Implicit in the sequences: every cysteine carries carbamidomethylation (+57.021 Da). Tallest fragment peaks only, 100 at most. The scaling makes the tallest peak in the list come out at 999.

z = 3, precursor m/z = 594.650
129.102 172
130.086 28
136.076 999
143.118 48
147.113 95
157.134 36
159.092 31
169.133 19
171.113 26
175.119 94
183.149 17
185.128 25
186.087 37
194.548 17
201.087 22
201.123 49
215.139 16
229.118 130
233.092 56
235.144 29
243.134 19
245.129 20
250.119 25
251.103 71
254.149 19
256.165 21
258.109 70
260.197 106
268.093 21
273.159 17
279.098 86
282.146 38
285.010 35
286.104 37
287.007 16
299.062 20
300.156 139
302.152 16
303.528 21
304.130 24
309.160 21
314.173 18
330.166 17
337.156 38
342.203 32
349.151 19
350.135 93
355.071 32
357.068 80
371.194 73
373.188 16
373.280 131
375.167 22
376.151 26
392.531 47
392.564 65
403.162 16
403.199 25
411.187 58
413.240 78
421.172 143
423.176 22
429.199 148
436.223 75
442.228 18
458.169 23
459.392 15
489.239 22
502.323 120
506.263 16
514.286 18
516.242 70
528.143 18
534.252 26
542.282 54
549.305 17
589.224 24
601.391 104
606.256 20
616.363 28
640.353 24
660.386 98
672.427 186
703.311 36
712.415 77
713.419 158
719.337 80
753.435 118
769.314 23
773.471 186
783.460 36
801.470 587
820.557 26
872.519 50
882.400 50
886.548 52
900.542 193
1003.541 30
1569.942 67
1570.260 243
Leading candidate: YDAAIANYVEAVEIIK
Probability correct: 99%
Lower-ranked matches: -
Elemental formula: C82H128N18O26; Share of listed intensity explained: 64%; Bond coverage: 13 of 15; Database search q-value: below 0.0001; Measured neutral mass: 1780.928 Da
Assigned peaks:
m/z 129.102: y1-H2O
m/z 130.086: y1-NH3
m/z 136.076: immonium Y
m/z 143.118: int(AV-CO)
m/z 147.113: y1
m/z 157.134: int(AI-CO)
m/z 171.113: int(AV)
m/z 185.128: int(AI)
m/z 186.087: int(AN)
m/z 201.087: int(EA)
m/z 201.123: int(VE-CO)
m/z 215.139: int(EI-CO)
m/z 229.118: int(VE)
m/z 243.134: int(EI)
m/z 251.103: a2
m/z 256.165: int(AAI)
m/z 258.109: int(DAA)
m/z 260.197: y2
m/z 279.098: b2
m/z 282.146: int(VEA-H2O)
m/z 300.156: int(VEA)
m/z 342.203: int(VEI)
m/z 349.151: int(ANY)
m/z 350.135: b3
m/z 371.194: int(DAAI)
m/z 373.280: y3
m/z 403.162: b4-H2O
m/z 413.240: int(AVEI)
m/z 421.172: b4
m/z 429.199: int(EAVE)
m/z 502.323: y4
m/z 506.263: a5
m/z 516.242: b5-H2O
m/z 534.252: b5
m/z 601.391: y5
m/z 672.427: y6
m/z 719.337: b7
m/z 783.460: y7-H2O
m/z 801.470: y7
m/z 882.400: b8
m/z 900.542: y8

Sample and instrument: The sample under study is from Schistosoma mansoni. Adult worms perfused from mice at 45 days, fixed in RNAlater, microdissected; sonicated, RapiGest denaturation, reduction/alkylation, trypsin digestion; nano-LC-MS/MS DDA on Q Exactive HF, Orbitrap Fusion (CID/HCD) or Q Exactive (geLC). Conditions of this sample: material: esophageal fragment; time: adult, 45 days after mouse infection. Proteins were proteolysed with trypsin.